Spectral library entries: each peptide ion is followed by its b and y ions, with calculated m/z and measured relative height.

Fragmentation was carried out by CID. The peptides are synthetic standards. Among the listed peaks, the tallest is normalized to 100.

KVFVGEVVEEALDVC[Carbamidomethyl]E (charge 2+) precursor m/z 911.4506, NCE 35
308.09	20	y2
375.24	4	b3
407.16	4	y3
474.31	7	b4
494.28	4	b9^2+
522.19	10	y4
531.33	3	b5
594.32	15	b11^2+
635.27	13	y5
660.37	8	b6
706.31	10	y6
708.37	16	b13^2+
757.91	14	b14^2+
759.44	22	b7
835.35	12	y7
837.92	100	b15^2+
858.51	32	b8
964.39	18	y8
987.55	14	b9
1063.46	8	y9
1116.59	19	b10
1162.53	4	y10
1187.63	22	b11
1291.57	7	y11
1300.71	35	b12
1348.59	6	y12
1415.74	17	b13
1447.66	8	y13
1514.81	52	b14
1594.73	4	y14
1674.84	1	b15
1693.80	1	y15

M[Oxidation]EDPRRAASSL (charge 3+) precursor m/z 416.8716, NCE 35
132.10	1	y1
219.13	1	y2
277.09	5	b2
306.17	1	y3
323.14	1	b5^2+
377.20	1	y4
380.72	1	y7^2+
392.11	29	b3
429.25	100	y8^2+
436.71	1	b7^2+
448.24	1	y5
472.22	1	b8^2+
486.76	1	y9^2+
489.16	1	b4
515.74	1	b9^2+
551.29	1	y10^2+
559.26	1	b10^2+
604.34	1	y6
857.50	1	y8
972.52	1	y9

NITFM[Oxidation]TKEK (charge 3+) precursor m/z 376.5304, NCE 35
147.11	1	y1
202.63	1	y3^2+
228.13	15	b2
253.15	1	y4^2+
276.16	1	y2
326.67	1	y5^2+
329.18	1	b3
400.20	6	y6^2+
404.25	1	y3
426.72	1	b7^2+
450.73	100	y7^2+
476.25	1	b4
491.24	1	b8^2+
505.30	1	y4
507.27	5	y8^2+
623.29	1	b5
652.33	1	y5
799.40	1	y6
852.43	1	b7
900.45	1	y7

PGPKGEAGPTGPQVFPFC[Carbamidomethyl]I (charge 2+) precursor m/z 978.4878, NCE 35
292.13	5	y2
380.23	2	b4
396.21	1	b9^2+
437.25	1	b5
439.20	3	y3
475.24	1	b11^2+
536.25	44	y4
566.29	4	b6
637.33	10	b7
683.32	34	y5
694.35	7	b8
710.86	4	b15^2+
759.39	4	b16^2+
782.39	3	y6
791.40	3	b9
832.93	7	b17^2+
852.92	4	y16^2+
892.45	14	b10
901.45	5	y17^2+
910.45	3	y7
912.94	17	b18^2+
949.47	16	b11
1007.50	5	y8
1046.53	2	b12
1064.52	7	y9
1165.57	2	y10
1174.59	10	b13
1262.62	6	y11
1273.65	45	b14
1319.65	9	y12
1390.68	4	y13
1420.72	100	b15
1517.77	1	b16
1519.72	1	y14
1576.75	3	y15
1664.84	2	b17
1704.84	1	y16
1801.89	1	y17
1824.87	1	b18
1858.92	1	y18

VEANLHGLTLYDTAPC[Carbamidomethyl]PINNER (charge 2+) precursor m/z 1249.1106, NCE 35
414.20	1	b4
418.20	2	y3
527.28	2	b5
532.25	7	y4
606.32	6	b11^2+
645.33	1	y5
664.34	18	b6
714.36	1	b13^2+
721.36	7	b7
725.33	3	y12^2+
742.38	21	y6
749.88	1	b14^2+
781.87	1	y13^2+
798.41	1	b15^2+
832.39	1	y14^2+
834.45	19	b8
878.42	1	b16^2+
888.93	1	y15^2+
902.41	4	y7
917.44	12	y16^2+
926.95	1	b17^2+
935.49	11	b9
983.49	5	b18^2+
985.97	16	y17^2+
999.47	100	y8
1048.58	17	b10
1070.50	30	y9
1097.53	3	b20^2+
1099.54	8	y19^2+
1135.06	31	y20^2+
1171.55	84	y10
1199.58	3	y21^2+
1211.64	25	b11
1286.58	31	y11
1326.67	49	b12
1427.72	10	b13
1449.64	43	y12
1498.75	38	b14
1562.73	22	y13
1595.81	2	b15
1663.77	33	y14
1755.84	10	b16
1776.86	9	y15
1833.88	44	y16
1852.89	1	b17
1965.97	6	b18
1970.94	8	y17

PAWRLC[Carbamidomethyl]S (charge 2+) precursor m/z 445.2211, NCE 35
169.10	21	b2
256.14	1	b4^2+
266.08	8	y2
268.14	1	y4^2+
312.68	1	b5^2+
355.18	4	b3
361.18	1	y5^2+
379.16	33	y3
392.70	74	b6^2+
396.69	1	y6^2+
511.28	10	b4
535.27	10	y4
624.36	13	b5
721.35	100	y5
784.39	4	b6
792.38	35	y6

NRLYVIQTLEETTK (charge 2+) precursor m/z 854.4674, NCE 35
248.16	4	y2
271.15	4	b2
349.21	21	y3
384.24	3	b3
411.22	1	y7^2+
444.26	2	b7^2+
475.25	2	y8^2+
478.25	28	y4
494.78	8	b8^2+
547.30	19	b4
551.32	5	b9^2+
607.29	34	y5
615.85	12	b10^2+
646.37	50	b5
680.37	6	b11^2+
719.40	2	y12^2+
720.38	23	y6
730.89	11	b12^2+
759.45	67	b6
781.41	10	b13^2+
797.45	12	y13^2+
821.43	52	y7
887.51	65	b7
949.48	25	y8
988.56	38	b8
1062.57	38	y9
1101.64	58	b9
1161.64	19	y10
1230.68	100	b10
1324.70	13	y11
1359.73	68	b11
1437.78	18	y12
1460.77	33	b12
1561.82	25	b13

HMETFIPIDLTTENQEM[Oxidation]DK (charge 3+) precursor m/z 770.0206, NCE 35
250.10	1	b4^2+
262.14	5	y2
269.11	2	b2
269.61	1	y4^2+
380.18	2	b6^2+
390.66	1	y6^2+
398.15	1	b3
409.18	12	y3
428.70	7	b7^2+
455.18	1	y7^2+
485.25	3	b8^2+
499.20	2	b4
505.71	4	y8^2+
538.22	20	y4
542.76	6	b9^2+
556.23	12	y9^2+
599.30	21	b10^2+
612.77	5	y10^2+
646.27	8	b5
649.83	15	b11^2+
666.28	10	y5
670.29	5	y11^2+
700.35	5	b12^2+
759.35	100	b6
764.87	5	b13^2+
775.36	8	y13^2+
780.32	29	y6
821.89	2	b14^2+
831.90	3	y14^2+
856.40	2	b7
885.92	22	b15^2+
905.43	2	y15^2+
909.36	33	y7
950.44	11	b16^2+
955.96	1	y16^2+
969.49	10	b8
1010.41	31	y8
1023.96	14	b17^2+
1081.47	5	b18^2+
1084.51	19	b9
1111.46	16	y9
1197.60	8	b10
1224.54	3	y10
1298.64	4	b11
1339.57	3	y11
1399.69	1	b12
1452.65	1	y12
1528.74	1	b13
1549.71	1	y13
1642.78	1	b14
1770.84	1	b15

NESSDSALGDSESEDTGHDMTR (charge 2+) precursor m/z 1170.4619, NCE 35
331.12	1	b3
407.21	14	y3
418.16	1	b4
522.23	12	y4
533.18	5	b5
620.22	3	b6
639.26	2	y11^2+
659.29	10	y5
682.77	3	y12^2+
691.25	6	b7
716.31	24	y6
740.29	2	y13^2+
768.80	7	y14^2+
804.34	13	b8
817.36	99	y7
825.34	8	y15^2+
860.86	8	y16^2+
861.36	8	b9
909.85	1	b18^2+
932.39	35	y8
961.89	9	y18^2+
967.36	1	b19^2+
976.39	24	b10
1005.40	14	y19^2+
1061.43	17	y9
1063.42	3	b11
1083.41	1	b21^2+
1148.46	44	y10
1192.46	3	b12
1277.51	14	y11
1279.49	3	b13
1364.54	97	y12
1408.53	6	b14
1479.57	20	y13
1523.56	32	b15
1536.59	100	y14
1624.61	2	b16
1649.67	39	y15
1681.63	2	b17
1720.71	14	y16
1807.74	19	y17
1818.69	14	b18
1922.77	3	y18
1933.72	13	b19

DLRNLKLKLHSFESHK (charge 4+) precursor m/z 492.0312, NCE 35
147.11	2	y1
167.42	1	y4^3+
186.11	1	y3^2+
216.44	1	y5^3+
229.12	3	b2
245.45	3	y6^3+
247.49	1	b6^3+
250.13	1	b4^2+
250.63	1	y4^2+
284.17	1	y2
285.18	2	b7^3+
291.14	1	y7^3+
306.68	1	b5^2+
324.16	2	y5^2+
365.57	1	b9^3+
367.68	7	y6^2+
371.20	11	y3
385.22	2	b3
409.23	2	y10^3+
411.26	43	b10^3+
427.27	10	b7^2+
436.21	4	y7^2+
440.27	21	b11^3+
451.93	5	y11^3+
492.75	1	y8^2+
499.26	8	b4
500.25	7	y4
532.31	14	b13^3+
547.86	8	b9^2+
556.80	11	y9^2+
579.67	8	y14^3+
612.35	13	b5
613.34	100	y10^2+
616.39	35	b10^2+
617.36	11	y15^3+
647.31	6	y5
677.39	2	y11^2+
733.44	1	b12^2+
734.35	6	y6
740.44	7	b6
841.47	6	b14^2+
853.53	2	b7
871.41	1	y7
910.00	1	b15^2+
981.62	1	b8
984.49	1	y8

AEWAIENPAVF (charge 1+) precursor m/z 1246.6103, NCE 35
387.17	1	b3
433.24	4	y4
458.20	4	b4
547.29	5	y5
571.29	5	b5
676.33	3	y6
700.33	6	b6
789.41	2	y7
814.37	24	b7
860.45	2	y8
911.43	4	b8
982.46	15	b9
1046.53	6	y9
1081.53	100	b10
1175.57	1	y10

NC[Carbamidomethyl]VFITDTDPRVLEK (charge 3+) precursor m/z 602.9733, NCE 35
275.08	14	b2
276.16	1	y2
371.23	21	y6^2+
374.15	13	b3
389.24	1	y3
428.75	1	y7^2+
479.27	4	y8^2+
488.31	1	y4
521.22	3	b4
536.79	2	y9^2+
587.31	10	y10^2+
634.30	2	b5
643.85	12	y11^2+
644.41	9	y5
709.84	1	b12^2+
717.39	100	y12^2+
735.35	1	b6
741.46	5	y6
766.38	1	b13^2+
766.92	99	y13^2+
830.90	1	b14^2+
846.93	3	y14^2+
850.38	1	b7
856.49	1	y7
951.42	1	b8
957.54	1	y8
1066.45	3	b9
1072.56	1	y9
1173.61	1	y10
1286.70	1	y11
1319.60	1	b11

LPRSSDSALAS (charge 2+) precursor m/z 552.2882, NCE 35
177.09	4	y2
211.14	1	b2
271.16	1	b5^2+
290.17	1	y3
328.67	1	b6^2+
361.21	1	y4
367.25	1	b3
372.19	1	b7^2+
407.71	15	b8^2+
447.22	1	y9^2+
448.24	1	y5
454.28	1	b4
464.25	38	b9^2+
495.75	1	y10^2+
499.77	100	b10^2+
541.31	1	b5
563.27	1	y6
650.30	1	y7
656.34	4	b6
737.33	1	y8
743.37	2	b7
814.41	20	b8
893.43	1	y9
927.49	26	b9
990.49	1	y10
998.53	1	b10